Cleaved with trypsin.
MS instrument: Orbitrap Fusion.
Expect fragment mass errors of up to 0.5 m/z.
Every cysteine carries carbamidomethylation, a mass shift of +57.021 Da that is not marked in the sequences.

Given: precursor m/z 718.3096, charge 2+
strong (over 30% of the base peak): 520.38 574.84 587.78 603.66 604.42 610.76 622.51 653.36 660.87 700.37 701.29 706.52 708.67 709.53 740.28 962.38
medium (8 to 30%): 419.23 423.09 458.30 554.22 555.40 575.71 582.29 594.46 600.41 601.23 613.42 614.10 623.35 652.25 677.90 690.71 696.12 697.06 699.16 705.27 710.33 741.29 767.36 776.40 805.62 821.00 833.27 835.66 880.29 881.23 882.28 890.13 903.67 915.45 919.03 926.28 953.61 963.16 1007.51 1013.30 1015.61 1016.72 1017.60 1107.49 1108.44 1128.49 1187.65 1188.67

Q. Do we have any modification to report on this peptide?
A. Nope.

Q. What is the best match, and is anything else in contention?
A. SGYDSWSAYGQSK
How sure: 0.99

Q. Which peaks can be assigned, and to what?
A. 419.23 y4+ | 423.09 b4+ | 582.29 y5+ | 653.36 y6+ | 709.53 p-H2O++ | 740.28 y7+ | 741.29 y7+ M+1 | 926.28 y8+ | 1128.49 y10+

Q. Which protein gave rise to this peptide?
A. Uncharacterized protein (KP509_06G025800, A0A8T2UIT8), residues 190 to 202.

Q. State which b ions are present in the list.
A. b4.

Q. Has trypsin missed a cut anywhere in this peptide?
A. There are none.

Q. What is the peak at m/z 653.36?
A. The peak at m/z 653.36 belongs to y6+, i.e. the last 6 residues (AYGQSK), charge 1+.